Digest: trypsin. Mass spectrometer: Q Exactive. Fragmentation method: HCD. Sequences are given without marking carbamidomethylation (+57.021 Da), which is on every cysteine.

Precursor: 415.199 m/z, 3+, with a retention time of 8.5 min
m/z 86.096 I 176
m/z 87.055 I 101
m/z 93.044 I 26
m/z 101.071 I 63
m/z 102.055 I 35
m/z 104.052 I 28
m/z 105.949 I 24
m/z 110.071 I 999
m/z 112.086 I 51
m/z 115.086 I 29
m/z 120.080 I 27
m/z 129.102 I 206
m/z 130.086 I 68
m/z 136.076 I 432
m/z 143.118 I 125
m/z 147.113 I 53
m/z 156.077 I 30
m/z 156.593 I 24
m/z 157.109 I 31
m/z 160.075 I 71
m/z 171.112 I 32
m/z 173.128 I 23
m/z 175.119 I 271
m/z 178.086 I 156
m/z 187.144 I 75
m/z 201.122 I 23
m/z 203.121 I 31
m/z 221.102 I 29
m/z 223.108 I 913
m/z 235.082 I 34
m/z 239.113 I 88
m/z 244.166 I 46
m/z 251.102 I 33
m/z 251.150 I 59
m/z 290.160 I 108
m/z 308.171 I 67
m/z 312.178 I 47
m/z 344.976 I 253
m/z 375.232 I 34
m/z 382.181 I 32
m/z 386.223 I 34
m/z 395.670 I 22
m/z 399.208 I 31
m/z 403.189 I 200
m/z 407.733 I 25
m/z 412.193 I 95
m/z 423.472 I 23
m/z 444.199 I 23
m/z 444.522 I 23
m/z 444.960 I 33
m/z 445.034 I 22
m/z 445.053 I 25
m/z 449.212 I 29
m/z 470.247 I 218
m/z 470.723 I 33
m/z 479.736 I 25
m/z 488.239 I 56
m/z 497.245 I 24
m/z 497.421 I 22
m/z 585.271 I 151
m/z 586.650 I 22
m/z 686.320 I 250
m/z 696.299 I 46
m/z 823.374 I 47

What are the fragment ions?
imm(H) at 110.071; a2 at 223.108; imm(Y) at 136.076; y1 at 175.119; y6 at 686.320; y4 at 470.247; y7-H2O^2 at 403.189; imm(L/I) at 86.096; y5 at 585.271; internal GL-CO at 143.118; y7^2 at 412.193; internal HT at 239.113; internal GLH at 308.171; internal LH at 251.150; y9-H2O^2 at 488.239; imm(R-NH3) at 112.086; y2 at 312.178; y7 at 823.374; b2 at 251.102; y3-NH3 at 382.181; internal GL at 171.112; y3 at 399.208; y1-H2O at 157.109; internal HT-H2O at 221.102; y2^2 at 156.593; y9^2 at 497.245

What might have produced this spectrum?
1. SYGLHTDASHR	99%

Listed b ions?
b2.

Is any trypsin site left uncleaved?
It has none.

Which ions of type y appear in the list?
y1, y2, y3, y4, y5, y6, y7 and y9.

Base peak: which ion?
The signal at m/z 110.071 corresponds to imm(H), namely the immonium ion of histidine.